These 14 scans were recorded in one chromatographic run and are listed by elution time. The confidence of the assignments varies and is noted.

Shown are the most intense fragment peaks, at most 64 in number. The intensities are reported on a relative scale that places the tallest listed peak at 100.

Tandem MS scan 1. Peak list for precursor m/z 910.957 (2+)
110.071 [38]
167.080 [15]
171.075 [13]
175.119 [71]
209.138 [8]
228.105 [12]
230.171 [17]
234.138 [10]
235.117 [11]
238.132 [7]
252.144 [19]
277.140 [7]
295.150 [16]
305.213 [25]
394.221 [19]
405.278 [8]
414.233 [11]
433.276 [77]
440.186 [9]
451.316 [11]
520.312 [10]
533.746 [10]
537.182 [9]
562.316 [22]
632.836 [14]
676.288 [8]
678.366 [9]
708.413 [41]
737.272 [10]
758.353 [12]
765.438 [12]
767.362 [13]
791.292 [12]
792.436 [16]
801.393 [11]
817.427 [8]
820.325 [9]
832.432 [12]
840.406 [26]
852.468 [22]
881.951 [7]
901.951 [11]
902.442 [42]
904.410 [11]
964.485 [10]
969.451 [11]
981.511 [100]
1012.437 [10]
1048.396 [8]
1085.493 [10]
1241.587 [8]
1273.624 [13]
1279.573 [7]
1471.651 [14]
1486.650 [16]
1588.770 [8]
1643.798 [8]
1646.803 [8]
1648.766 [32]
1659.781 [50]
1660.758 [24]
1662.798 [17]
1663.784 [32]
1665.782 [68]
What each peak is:
y1 175.119
y6 708.413
y7 765.438
y8 852.468
y9 981.511
b1 433.276
b2 562.316
b4 840.406
b5 969.451
b12 1646.803
y2-NH3 295.150
y3-NH3 394.221
y9-NH3 964.485
y11-H2O 1241.587
b9-H2O 1279.573
a1 405.278
prec-H2O 2+ 901.951
prec-NH3 2+ 902.442
int(EYDE) 537.182
imm. H 110.071
intact tag 305.213
Putative IDs:
1) [+304.2071]-QEYDESGPSIVHR [99%]
Elemental formula: C72[13C]7H122N20[15N]2O27; Explained intensity: 48%; Bonds covered: 7 of 12; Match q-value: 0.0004

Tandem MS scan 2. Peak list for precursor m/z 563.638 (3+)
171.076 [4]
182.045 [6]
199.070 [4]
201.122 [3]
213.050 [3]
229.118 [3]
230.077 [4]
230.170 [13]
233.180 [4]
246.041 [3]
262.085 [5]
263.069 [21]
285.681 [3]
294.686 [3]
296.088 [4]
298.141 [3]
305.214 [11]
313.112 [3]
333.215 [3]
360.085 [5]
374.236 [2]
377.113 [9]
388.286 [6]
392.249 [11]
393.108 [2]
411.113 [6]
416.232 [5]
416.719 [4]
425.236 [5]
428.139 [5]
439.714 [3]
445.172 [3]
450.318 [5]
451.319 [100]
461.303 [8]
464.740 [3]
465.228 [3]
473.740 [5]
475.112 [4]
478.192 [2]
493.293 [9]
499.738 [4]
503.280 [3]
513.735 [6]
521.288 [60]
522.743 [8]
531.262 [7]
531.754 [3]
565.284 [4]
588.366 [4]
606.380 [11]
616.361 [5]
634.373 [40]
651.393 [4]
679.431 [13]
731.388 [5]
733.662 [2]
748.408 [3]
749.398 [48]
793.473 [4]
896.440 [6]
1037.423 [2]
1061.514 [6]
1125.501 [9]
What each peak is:
y1 451.319
y3 679.431
y4 793.473
b1 392.249
b2 521.288
b3 634.373
b4 749.398
b5 896.440
b7 1125.501
b2-H2O 503.280
b3-H2O 616.361
b4-H2O 731.388
a2 493.293
a3 606.380
int(ID-CO) 201.122
int(ID) 229.118
int(ND) 230.077
int(M[+15.9949]N) 262.085
int(DM[+15.9949]) 263.069
int(DM[+15.9949]N) 377.113
intact tag 305.214
Putative IDs:
1) [+304.2071]-SEIDM[+15.9949]NDIK[+304.2071] [99%]
Elemental formula: C59[13C]14H123N13[15N]4O25S; Explained intensity: 67%; Bonds covered: 8 of 8; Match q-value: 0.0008; From protein: Annexin A1 (ANXA1, P04083); Taxon: Homo sapiens

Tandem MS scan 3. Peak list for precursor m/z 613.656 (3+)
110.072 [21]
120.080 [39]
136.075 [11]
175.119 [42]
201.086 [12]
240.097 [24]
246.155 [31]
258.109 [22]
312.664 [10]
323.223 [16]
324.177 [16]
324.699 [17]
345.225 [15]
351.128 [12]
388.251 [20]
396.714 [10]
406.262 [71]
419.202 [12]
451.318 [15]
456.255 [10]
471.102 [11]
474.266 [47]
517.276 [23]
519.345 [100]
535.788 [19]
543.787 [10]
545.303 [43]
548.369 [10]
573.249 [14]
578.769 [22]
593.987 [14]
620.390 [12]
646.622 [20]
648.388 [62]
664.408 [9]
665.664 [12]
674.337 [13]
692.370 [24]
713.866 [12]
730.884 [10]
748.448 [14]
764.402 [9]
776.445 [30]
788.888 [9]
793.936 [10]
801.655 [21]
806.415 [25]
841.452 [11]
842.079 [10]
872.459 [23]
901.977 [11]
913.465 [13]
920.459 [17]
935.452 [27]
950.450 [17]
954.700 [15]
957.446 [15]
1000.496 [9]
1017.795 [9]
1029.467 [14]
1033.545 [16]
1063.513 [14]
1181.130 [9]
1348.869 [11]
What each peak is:
y1 175.119
y2 246.155
y3 345.225
y4 474.266
y5 545.303
y6 692.370
y7 806.415
y8 935.452
y9 1063.513
b1 406.262
b2 519.345
b3 648.388
b4 776.445
b6 1033.545
y4-H2O 456.255
a3 620.390
a4 748.448
int(AE) 201.086
int(EQ-H2O) 240.097
int(EQ) 258.109
imm. F 120.080
Putative IDs:
1) [+304.2071]-TLEQQENFAEVAR [99%]
Elemental formula: C73[13C]7H128N20[15N]2O27; Explained intensity: 53%; Bonds covered: 12 of 12; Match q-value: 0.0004; From protein: Ankyrin-2 (ANK2, Q01484); Taxon: Homo sapiens

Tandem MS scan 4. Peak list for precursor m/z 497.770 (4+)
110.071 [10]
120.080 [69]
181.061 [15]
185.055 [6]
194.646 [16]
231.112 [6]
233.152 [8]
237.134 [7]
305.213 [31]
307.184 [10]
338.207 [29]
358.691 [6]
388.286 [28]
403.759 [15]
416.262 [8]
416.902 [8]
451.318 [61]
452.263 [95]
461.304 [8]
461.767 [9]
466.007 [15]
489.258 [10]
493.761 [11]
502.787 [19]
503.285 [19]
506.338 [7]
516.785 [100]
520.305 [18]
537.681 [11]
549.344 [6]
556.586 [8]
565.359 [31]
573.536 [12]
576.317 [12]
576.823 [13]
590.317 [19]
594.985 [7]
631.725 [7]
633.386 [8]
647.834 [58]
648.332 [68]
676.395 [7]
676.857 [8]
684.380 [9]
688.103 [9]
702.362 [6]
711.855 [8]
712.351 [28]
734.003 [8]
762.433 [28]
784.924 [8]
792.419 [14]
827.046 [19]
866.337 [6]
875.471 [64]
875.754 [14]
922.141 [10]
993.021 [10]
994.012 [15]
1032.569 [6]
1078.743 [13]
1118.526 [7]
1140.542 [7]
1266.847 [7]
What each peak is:
y1 451.318
y2 565.359
b3 2+ 338.207
b5 2+ 452.263
b6 1032.569
b6 2+ 516.785
b7 2+ 590.317
b8 2+ 647.834
b9 2+ 712.351
y3-H2O 676.395
y8-H2O 2+ 648.332
imm. F 120.080
intact tag 305.213
Putative IDs:
1) [+304.2071]-RVDIDEFDENK[+304.2071] [99%]
Elemental formula: C74[13C]14H140N18[15N]4O29; Explained intensity: 50%; Bonds covered: 7 of 10; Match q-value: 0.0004; From protein: Actin-related protein 2/3 complex subunit 5-like protein (ARPC5L, Q9BPX5); Taxon: Homo sapiens

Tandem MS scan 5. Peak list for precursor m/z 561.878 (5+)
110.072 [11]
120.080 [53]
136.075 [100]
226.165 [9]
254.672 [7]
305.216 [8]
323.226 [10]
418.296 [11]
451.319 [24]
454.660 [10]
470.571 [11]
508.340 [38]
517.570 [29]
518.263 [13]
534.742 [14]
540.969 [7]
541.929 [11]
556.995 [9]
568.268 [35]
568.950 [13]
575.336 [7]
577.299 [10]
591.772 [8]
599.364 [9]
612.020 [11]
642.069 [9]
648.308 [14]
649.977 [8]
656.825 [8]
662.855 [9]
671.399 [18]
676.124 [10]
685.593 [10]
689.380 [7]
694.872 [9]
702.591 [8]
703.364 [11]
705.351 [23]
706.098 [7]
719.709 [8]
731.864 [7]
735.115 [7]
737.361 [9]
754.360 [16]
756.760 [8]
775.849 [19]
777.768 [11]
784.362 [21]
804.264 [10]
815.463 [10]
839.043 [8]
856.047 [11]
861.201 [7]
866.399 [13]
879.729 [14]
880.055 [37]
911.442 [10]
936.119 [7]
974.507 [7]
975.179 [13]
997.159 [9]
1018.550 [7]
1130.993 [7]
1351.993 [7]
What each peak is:
y1 451.319
y1 2+ 226.165
y2 508.340
y2 2+ 254.672
y3 671.399
b7 2+ 591.772
b8 2+ 648.308
imm. H 110.072
imm. F 120.080
imm. Y 136.075
Putative IDs:
1) [+304.2071]-EDTEEHHLRDYFEEYGK[+304.2071] [90%]
Elemental formula: C112[13C]14H183N27[15N]4O41; Explained intensity: 31%; Bonds covered: 5 of 16; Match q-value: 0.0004; From protein: Heterogeneous nuclear ribonucleoproteins A2/B1 (HNRNPA2B1, P22626); Taxon: Homo sapiens

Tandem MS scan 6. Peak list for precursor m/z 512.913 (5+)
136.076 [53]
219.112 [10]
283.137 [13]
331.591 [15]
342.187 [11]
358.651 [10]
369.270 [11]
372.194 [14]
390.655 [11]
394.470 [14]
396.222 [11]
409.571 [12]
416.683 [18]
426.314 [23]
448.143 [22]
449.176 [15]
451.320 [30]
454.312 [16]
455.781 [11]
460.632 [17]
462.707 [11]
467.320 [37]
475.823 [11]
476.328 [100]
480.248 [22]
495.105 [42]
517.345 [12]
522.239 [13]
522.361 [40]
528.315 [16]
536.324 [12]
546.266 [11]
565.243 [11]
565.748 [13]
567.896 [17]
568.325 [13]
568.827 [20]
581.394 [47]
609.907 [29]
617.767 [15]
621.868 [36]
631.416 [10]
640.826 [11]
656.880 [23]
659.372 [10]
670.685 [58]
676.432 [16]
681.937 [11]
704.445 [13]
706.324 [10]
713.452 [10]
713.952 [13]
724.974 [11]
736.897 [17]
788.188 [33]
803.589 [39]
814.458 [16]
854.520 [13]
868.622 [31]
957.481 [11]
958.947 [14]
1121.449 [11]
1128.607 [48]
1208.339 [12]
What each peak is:
y1 451.320
y2 522.361
y8 2+ 568.325
b3 2+ 476.328
b5 2+ 581.394
b7 2+ 713.452
b10 2+ 854.520
y4-CH4SO 676.432
y8-CH4SO 2+ 536.324
b3-H2O 2+ 467.320
b7-H2O 2+ 704.445
int(PQGL) 396.222
imm. Y 136.076
b7 2+ M+1 713.952
Putative IDs:
1) [+304.2071]-K[+304.2071]LTPITYPQGLAM[+15.9949]AK[+304.2071] [90%]
Elemental formula: C99[13C]21H201N21[15N]6O30S; Explained intensity: 31%; Bonds covered: 6 of 14; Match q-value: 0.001; From protein: Ras-related C3 botulinum toxin substrate 1 (RAC1, P63000); Taxon: Homo sapiens

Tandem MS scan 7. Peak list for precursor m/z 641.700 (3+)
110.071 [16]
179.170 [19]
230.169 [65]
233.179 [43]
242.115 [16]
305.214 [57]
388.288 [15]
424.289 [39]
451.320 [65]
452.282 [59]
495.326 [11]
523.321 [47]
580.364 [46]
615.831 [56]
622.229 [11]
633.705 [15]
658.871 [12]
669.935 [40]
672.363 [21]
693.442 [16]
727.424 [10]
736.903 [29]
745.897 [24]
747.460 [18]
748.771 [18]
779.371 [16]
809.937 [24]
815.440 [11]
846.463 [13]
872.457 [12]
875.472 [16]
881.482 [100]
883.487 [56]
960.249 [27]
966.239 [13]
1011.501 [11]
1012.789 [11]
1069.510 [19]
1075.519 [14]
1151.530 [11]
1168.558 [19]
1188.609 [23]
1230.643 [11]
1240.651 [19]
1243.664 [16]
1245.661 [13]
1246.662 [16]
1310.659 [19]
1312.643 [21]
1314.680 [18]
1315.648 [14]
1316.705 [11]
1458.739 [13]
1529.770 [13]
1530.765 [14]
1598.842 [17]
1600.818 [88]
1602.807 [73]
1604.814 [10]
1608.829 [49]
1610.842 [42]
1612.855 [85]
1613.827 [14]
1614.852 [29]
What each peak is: no assignments
Putative IDs: unassigned

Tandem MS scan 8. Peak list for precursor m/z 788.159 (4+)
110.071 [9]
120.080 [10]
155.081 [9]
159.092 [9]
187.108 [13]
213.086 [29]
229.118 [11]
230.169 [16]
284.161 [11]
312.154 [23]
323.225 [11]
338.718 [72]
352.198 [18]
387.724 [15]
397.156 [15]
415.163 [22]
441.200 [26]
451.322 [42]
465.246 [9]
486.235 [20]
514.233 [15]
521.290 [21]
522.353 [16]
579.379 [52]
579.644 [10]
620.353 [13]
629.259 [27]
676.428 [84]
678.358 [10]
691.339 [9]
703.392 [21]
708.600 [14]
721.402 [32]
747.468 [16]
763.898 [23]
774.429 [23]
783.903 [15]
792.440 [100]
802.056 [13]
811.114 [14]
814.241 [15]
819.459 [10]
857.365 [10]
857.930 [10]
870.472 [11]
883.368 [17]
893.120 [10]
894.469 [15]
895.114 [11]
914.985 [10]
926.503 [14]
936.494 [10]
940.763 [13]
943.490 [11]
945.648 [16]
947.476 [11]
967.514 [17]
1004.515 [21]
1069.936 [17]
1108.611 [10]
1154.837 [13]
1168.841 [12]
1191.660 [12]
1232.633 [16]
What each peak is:
y1 451.322
y2 522.353
y3 579.379
y4 676.428
y4 2+ 338.718
y5 747.468
b2 521.290
b3 620.353
b4 721.402
b5 792.440
b7 1004.515
b9 1232.633
y14-NH3 2+ 857.930
b4-H2O 703.392
b5-H2O 774.429
prec-NH3 4+ 783.903
int(PG) 155.081
int(VS) 187.108
int(PD) 213.086
int(VE) 229.118
int(PDV) 312.154
int(PGME) 415.163
int(PDVE) 441.200
int(PGMEV) 514.233
int(PGMEVD) 629.259
Putative IDs:
1) [+304.2071]-TDVTAPDVEVSQPGMEVDVEAPGAK[+304.2071] [90%]
Elemental formula: C123[13C]14H223N29[15N]4O48S; Explained intensity: 59%; Bonds covered: 11 of 24; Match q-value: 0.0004; From protein: Protein AHNAK2 (AHNAK2, Q8IVF2); Taxon: Homo sapiens

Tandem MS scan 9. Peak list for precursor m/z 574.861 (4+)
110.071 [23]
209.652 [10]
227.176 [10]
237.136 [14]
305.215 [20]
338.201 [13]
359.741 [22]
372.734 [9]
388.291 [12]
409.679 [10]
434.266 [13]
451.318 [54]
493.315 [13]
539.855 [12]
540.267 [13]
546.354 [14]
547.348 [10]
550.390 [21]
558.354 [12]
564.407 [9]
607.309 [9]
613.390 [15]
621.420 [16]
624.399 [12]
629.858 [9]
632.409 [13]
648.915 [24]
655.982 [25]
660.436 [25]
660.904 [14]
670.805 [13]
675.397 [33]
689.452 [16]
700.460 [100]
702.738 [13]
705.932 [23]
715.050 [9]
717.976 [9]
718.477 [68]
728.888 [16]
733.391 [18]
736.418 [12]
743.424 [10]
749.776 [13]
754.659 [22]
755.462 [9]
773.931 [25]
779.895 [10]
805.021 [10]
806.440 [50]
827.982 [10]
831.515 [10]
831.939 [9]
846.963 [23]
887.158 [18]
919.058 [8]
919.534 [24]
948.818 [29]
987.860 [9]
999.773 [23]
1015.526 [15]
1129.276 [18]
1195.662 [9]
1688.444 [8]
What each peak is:
y1 451.318
y2 564.407
y3 621.420
y4 718.477
y4 2+ 359.741
y7 2+ 689.452
b2 546.354
b3 675.397
b4 806.440
b5 919.534
y4-H2O 700.460
y6-NH3 2+ 624.399
int(LNK[+304.2071]) 660.436
intact tag 305.215
Putative IDs:
1) [+304.2071]-QLEMILNK[+304.2071]PGLK[+304.2071] [99%]
Elemental formula: C86[13C]21H185N19[15N]6O26S; Explained intensity: 40%; Bonds covered: 8 of 11; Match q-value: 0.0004

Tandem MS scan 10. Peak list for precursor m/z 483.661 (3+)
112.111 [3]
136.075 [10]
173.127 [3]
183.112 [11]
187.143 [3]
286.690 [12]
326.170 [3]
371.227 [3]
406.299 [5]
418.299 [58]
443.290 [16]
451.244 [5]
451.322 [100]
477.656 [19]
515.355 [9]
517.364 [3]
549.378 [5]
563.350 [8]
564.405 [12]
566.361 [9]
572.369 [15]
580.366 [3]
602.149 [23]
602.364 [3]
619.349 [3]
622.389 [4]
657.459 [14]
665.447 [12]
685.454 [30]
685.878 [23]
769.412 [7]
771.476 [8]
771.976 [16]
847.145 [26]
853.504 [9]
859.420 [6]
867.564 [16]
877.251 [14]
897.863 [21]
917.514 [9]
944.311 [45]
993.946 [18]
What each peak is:
y1 451.322
y2 564.405
y3 665.447
b1 418.299
b2 515.355
b3 572.369
b4 685.454
b6-H2O 867.564
a4 657.459
prec-H2O 3+ 477.656
int(GLVT) 371.227
Putative IDs:
1) [+304.2071]-IPGLVTLK[+304.2071] [98%]
Elemental formula: C56[13C]14H123N11[15N]4O16; Explained intensity: 46%; Bonds covered: 7 of 7; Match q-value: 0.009; From protein: Protein TASOR (TASOR, Q9UK61); Taxon: Homo sapiens

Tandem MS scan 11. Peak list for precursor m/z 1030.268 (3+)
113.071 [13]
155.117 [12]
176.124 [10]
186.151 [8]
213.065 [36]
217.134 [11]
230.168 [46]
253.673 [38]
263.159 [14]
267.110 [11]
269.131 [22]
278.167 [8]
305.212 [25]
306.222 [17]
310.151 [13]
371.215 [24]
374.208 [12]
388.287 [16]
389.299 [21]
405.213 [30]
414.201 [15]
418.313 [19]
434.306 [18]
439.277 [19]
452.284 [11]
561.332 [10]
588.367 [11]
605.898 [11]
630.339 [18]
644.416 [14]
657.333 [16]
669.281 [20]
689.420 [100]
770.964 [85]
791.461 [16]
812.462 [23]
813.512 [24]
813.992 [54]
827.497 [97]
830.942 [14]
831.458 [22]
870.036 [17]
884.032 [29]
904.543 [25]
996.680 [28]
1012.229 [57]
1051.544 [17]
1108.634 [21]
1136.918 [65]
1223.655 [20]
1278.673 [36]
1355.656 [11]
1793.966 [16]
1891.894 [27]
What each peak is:
y4 791.461
y8 1223.655
b1 452.284
b7 2+ 689.420
b8 2+ 770.964
b9 2+ 827.497
b10 2+ 884.032
intact tag 305.212
Putative IDs:
1) [+304.2071]-FK[+304.2071]LPPGEYILVPSTFEPNK[+304.2071] [90%]
Elemental formula: C129[13C]21H233N25[15N]6O37; Explained intensity: 28%; Bonds covered: 7 of 18; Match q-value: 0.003; From protein: Calpain-2 catalytic subunit (CAPN2, P17655); Taxon: Homo sapiens

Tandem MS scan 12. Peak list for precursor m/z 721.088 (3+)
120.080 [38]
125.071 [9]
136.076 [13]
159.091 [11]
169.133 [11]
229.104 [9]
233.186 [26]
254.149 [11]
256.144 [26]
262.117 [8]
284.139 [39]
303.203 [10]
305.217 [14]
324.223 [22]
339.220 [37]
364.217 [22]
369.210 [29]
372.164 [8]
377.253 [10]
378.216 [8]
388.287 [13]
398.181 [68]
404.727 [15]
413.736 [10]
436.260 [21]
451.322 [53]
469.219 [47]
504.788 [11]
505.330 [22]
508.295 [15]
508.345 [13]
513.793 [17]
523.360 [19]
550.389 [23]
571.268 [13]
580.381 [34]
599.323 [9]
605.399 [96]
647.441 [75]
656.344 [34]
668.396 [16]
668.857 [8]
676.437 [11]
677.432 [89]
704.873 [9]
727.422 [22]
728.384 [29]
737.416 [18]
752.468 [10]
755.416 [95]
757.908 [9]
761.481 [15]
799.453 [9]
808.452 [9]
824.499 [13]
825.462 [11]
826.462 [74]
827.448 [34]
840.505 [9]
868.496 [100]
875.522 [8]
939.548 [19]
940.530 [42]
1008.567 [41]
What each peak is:
y1 451.322
y2 550.389
y3 647.441
y3 2+ 324.223
y4 761.481
y5 875.522
b2 505.330
b3 668.396
b4 755.416
b5 826.462
b6 939.548
b4-H2O 737.416
b5-H2O 808.452
b7-H2O 1008.567
imm. F 120.080
imm. Y 136.076
intact tag 305.217
Putative IDs:
1) [+304.2071]-SLYSAISLFNNPVK[+304.2071] [99%]
Elemental formula: C88[13C]14H163N19[15N]4O27; Explained intensity: 33%; Bonds covered: 10 of 13; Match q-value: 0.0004; From protein: Asporin (ASPN, Q9BXN1); Taxon: Homo sapiens

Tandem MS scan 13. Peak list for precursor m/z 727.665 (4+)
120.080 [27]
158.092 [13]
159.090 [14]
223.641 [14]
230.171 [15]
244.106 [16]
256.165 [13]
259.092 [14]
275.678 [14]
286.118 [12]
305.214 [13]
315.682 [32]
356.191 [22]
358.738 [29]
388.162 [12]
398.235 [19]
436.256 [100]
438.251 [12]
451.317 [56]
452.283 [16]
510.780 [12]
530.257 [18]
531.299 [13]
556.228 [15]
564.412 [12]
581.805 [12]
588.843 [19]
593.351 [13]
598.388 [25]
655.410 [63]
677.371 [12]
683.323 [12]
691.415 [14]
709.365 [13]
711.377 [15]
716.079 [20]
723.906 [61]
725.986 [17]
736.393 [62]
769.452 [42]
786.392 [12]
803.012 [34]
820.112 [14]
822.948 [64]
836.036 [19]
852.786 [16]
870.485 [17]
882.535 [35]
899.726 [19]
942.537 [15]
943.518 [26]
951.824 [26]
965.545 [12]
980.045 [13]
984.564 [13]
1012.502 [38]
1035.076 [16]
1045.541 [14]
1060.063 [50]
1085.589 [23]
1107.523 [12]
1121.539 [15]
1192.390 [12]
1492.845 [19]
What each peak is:
y1 451.317
y2 598.388
y3 655.410
b1 436.256
b8-H2O 2+ 588.843
int(GALN) 356.191
imm. F 120.080
intact tag 305.214
Putative IDs:
1) [+304.2071]-MPPPLPTRVDFSLAGALNAGFK[+304.2071] [60%]
2) other [40%]

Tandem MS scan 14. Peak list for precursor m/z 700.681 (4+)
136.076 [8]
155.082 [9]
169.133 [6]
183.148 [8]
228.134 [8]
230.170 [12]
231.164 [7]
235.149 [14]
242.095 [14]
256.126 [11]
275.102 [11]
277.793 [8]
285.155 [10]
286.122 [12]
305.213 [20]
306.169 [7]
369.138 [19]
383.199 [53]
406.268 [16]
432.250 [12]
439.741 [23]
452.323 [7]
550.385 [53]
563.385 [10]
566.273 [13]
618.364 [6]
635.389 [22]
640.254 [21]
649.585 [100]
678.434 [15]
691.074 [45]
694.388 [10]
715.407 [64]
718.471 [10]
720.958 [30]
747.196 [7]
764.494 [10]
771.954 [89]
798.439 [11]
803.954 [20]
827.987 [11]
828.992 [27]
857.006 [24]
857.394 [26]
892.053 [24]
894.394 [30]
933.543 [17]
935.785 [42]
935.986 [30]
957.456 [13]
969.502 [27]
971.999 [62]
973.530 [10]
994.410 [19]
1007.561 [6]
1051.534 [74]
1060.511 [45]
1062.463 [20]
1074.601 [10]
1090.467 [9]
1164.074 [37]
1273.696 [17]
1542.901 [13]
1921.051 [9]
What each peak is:
y2 550.385
y4 764.494
b10 2+ 715.407
b11 1542.901
b11 2+ 771.954
b13 2+ 857.006
intact tag 305.213
Putative IDs:
1) [+304.2071]-VDC[+57.0215]TALRPVLILGPLLDVVK[+304.2071] [90%]
Elemental formula: C116[13C]14H225N27[15N]4O33S; Explained intensity: 19%; Bonds covered: 5 of 19; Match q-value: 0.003; From protein: Disks large homolog 5 (DLG5, Q8TDM6); Taxon: Homo sapiens

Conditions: Taxon: Homo sapiens. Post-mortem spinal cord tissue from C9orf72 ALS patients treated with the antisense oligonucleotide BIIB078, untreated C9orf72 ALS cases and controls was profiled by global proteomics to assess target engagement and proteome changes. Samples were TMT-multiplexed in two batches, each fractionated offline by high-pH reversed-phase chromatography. Conditions of this sample: run type: fraction series; material: spinal cord tissue; extract: high-pH reversed-phase peptide fraction; fraction: 49. The proteins had been digested by trypsin. Instrument = Orbitrap Astral; fragmentation = HCD.